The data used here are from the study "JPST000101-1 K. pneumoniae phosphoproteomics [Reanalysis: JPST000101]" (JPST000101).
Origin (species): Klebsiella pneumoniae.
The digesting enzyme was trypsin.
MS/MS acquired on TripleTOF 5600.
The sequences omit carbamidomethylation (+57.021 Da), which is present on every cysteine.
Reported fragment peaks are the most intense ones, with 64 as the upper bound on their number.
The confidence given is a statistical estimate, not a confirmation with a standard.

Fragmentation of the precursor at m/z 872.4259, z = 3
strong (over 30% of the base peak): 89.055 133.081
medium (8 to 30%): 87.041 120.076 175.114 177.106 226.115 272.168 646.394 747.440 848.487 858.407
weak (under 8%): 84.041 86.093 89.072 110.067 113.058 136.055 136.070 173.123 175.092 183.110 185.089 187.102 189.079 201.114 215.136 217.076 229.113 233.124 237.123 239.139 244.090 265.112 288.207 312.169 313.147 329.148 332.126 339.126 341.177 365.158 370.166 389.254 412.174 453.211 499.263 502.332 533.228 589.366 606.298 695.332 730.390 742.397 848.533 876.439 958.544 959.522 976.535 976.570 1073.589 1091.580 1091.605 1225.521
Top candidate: YPQSGTLEFSDVTVDQTTGSITLR
Probability correct: 90%
Mods: none; Calculated mass: 2614.2762 Da; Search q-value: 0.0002; Precursor neutral mass: 2614.256 Da; Order not shown by the fragments: Y1-G5, T6-D11, V12-V14, L23-R24
Annotation: 747.440 is y7, 858.407 is b8-H2O, 848.487 is y8, 646.394 is y6, 1091.580 is y10, 1225.521 is b11, 288.207 is y2, 389.254 is y3, 959.522 is y9-NH3, 533.228 is b5, 958.544 is y9-H2O, 976.535 is y9, 233.124 is a2, 589.366 is y5, 502.332 is y4